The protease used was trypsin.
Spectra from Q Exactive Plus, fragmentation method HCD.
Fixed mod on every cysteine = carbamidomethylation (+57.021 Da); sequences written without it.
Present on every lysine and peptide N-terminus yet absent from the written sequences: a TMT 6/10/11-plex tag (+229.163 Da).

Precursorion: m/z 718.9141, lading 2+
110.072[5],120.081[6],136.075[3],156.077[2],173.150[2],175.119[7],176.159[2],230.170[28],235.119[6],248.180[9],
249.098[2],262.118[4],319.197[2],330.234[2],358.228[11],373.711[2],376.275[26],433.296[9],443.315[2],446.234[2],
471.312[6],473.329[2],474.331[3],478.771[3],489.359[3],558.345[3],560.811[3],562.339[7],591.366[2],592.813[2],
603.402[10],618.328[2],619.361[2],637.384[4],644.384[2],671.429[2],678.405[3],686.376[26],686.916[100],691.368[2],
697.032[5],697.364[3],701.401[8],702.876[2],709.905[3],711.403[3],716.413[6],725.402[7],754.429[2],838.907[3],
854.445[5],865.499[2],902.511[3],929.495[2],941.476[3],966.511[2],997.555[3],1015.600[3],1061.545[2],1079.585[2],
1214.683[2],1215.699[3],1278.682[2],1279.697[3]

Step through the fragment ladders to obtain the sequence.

Precursor m/z 718.9141, charge 2+, neutral mass 1435.814 Da.

The y ladder begins at 19.018 (water plus a proton) and is read from the C-terminus:
y1 376.275: +357.257 = K(+229.16)
y3 619.361: +243.086 = a gap that may be D + Q, or E + N, or G + W (this step gives no order)
y ion 966.511: +347.150 = unidentified residues
y ion 1079.585: +113.074 = L/I
Mass difference, last y ion to MH+: 357.24 = Q with the terminal +229.16

b fragments, read from the N-terminus, starting with one proton (1.007):
b1 358.228: +357.221 = Q with the terminal +229.16
b2 471.312: +113.084 = L/I
b3 558.345: +87.033 = S
b4 671.429: +113.084 = L/I
b ion 1061.545: +390.116 = unidentified residues
Beyond the last b ion, up to the whole peptide (MH+, less water): 357.27 = K(+229.16)

Between the cleavages of b 671.429 and y 619.361, by the precursor mass: 147.04 = M(+15.99)

From these steps alone: QLSLM(ox)<gap 243.086>K. Mass does not tell L from I, so L stands for either.

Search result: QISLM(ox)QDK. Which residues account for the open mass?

Gap 243.086 -> QD (243.086)
Its calculated mass is 1435.811 Da, and the precursor gives 1435.814.

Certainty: 99%
Interpreted peaks:
230.17 whole tag
330.23 a1
358.23 b1
376.28 y1
443.32 a2
471.31 b2
558.35 b3
619.36 y3
671.43 b4
686.92 precursor-CH4SO²⁺
709.91 precursor-H2O²⁺
902.51 y6-CH4SO
929.50 b6-NH3
966.51 y6
997.56 b7-CH4SO
1015.60 y7-CH4SO
1061.55 b7
1079.59 y7